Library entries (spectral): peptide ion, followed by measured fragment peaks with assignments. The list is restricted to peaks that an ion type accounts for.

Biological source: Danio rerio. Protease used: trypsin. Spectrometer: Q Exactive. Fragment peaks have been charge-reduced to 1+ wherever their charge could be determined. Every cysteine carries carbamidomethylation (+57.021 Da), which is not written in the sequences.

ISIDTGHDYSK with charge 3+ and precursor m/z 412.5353
110.0716 12 imm H
129.1023 28 y1-H2O
130.0864 15 y1-NH3
136.0757 9 imm Y
147.1127 27 y1
159.0761 5 internal-TG
173.1284 100 a2
183.1127 5 b2-H2O
195.0881 2 internal-GH
201.1232 32 b2
229.1180 7 internal-ID
234.1450 7 y2
310.1132 3 internal-GHD
316.1483 3 y5-H2O++
397.2082 4 y3
512.2343 4 y4
649.2925 6 y5
706.3155 10 y6
807.3620 27 y7
904.3740 10 y8-H2O
922.3889 57 y8
1035.4730 6 y9
1122.5101 5 y10
Reliability: confident, 99%

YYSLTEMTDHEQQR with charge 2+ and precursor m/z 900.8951
101.0713 3 imm Q
110.0714 10 imm H
136.0757 91 imm Y
173.1287 12 internal-SL-CO
175.1186 18 y1
201.1229 8 internal-SL
215.1382 3 internal-LT
231.0975 5 internal-TE
284.1599 7 internal-SLT-H2O
299.1387 88 a2
302.1721 10 internal-SLT
327.1339 41 b2
396.1547 33 b3-H2O
414.1655 33 b3
431.2389 16 y3
509.2400 5 b4-H2O
523.2286 3 internal-HEQQ
560.2766 8 y4
587.2444 2 y9++
628.7643 2 y10-H2O++
694.3163 12 y11++
697.3358 68 y5
728.8306 12 y12-H2O++
739.3202 4 b6-H2O
757.3444 3 b6
812.3673 23 y6
913.4123 47 y7
1044.4489 55 y8
1155.4698 5 y9-H2O
1173.4926 36 y9
1257.5172 3 y10-NH3
1274.5371 100 y10
1370.5968 2 y11-NH3
1387.6162 12 y11
1474.6519 93 y12
1637.7065 16 y13
1800.7766 79 precursor
Reliability: confident, 99%

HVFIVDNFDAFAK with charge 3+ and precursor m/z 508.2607
110.0715 30 imm H
120.0809 100 imm F
129.1023 35 y1-H2O
130.0863 23 y1-NH3
147.1127 40 y1
200.1386 6 y2-H2O
201.1230 15 y2-NH3
209.1395 20 a2
218.1498 21 y2
230.0773 6 internal-DN
237.1346 36 b2
263.1024 5 internal-FD
334.1413 11 internal-FDA
365.2180 11 y3
366.1906 31 b3-H2O
384.2026 35 b3
436.2557 18 y4
469.2916 9 a4
497.2866 52 b4
551.2812 23 y5
596.3533 5 b5
698.3488 10 y6
910.3877 9 y8-NH3
927.4183 6 y8
Reliability: confident, 99%

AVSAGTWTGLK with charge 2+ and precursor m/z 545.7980
101.0710 1 internal-AG-CO
129.0659 3 internal-AG
129.1022 14 y1-H2O
130.0861 7 y1-NH3
131.0816 15 internal-SA-CO
143.1178 100 a2
147.1128 16 y1
159.0763 10 internal-SA
159.0917 6 imm W
159.1126 5 internal-VS-CO
171.1126 41 b2
187.1083 3 internal-VS
216.0977 1 internal-SAG
240.1339 8 b3-H2O
258.1441 8 b3
260.1975 3 y2
311.1695 3 b4-H2O
317.2168 9 y3
418.2674 10 y4
604.3418 4 y5
705.3850 7 y6
762.4124 34 y7
833.4502 14 y8
902.4685 5 y9-H2O
920.4814 67 y9
Reliability: confident, 99%

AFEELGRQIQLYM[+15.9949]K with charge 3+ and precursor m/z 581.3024
101.0714 9 imm Q
102.0555 10 imm E
120.0809 100 imm F
129.1024 26 y1-H2O
130.0863 12 y1-NH3
136.0756 20 imm Y
147.1127 19 y1
171.1124 4 internal-LG
191.1177 61 a2
219.1128 21 b2
230.1501 7 y2-CH4SO
259.0926 5 internal-EE
277.1180 4 y2-NH3
294.1486 13 y2
393.2133 4 y3-CH4SO
455.2739 3 internal-LGRQ
457.2100 4 y3
570.2948 3 y4
665.8809 10 y11-CH4SO++
697.8729 7 y11++
1152.6200 11 y9
1201.7019 9 y10-CH4SO
1265.6980 12 y10
1459.7863 31 y12-CH4SO
1523.7889 33 y12
Reliability: confident, 99%